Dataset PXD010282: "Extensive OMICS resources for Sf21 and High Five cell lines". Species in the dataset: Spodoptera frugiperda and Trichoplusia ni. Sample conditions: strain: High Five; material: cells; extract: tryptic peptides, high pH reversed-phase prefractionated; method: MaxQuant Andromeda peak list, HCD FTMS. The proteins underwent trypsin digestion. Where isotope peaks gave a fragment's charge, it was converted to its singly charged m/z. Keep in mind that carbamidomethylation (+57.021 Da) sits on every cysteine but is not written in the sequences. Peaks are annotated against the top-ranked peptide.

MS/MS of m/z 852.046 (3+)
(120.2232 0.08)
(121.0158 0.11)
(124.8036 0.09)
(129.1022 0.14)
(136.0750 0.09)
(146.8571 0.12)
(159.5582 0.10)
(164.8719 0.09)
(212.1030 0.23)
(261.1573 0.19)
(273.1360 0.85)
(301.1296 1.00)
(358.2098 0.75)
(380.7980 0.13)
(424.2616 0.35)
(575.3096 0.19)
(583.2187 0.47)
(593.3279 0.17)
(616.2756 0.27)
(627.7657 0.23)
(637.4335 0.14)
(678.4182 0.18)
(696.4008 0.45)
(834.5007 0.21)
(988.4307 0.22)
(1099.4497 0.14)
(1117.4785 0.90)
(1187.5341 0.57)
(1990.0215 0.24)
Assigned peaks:
- y2 +NK, 261.1573
- y3 +P, 358.2098
- y11, 1187.5341
- b2 +HY, 301.1296
- b5 +SEV, 616.2756
- b10++, 627.7657
- y1-H2O, 129.1022
- b9-H2O, 1099.4497
- a2, 273.1360
- int. NP, 212.1030
- imm(Y), 136.0750
First choice: HYSEVWADEHLAEDQNASNPNK
Confidence: probable, 90%
Modifications: none
Calculated mass: 2553.1157 Da
Bond coverage: 6 of 21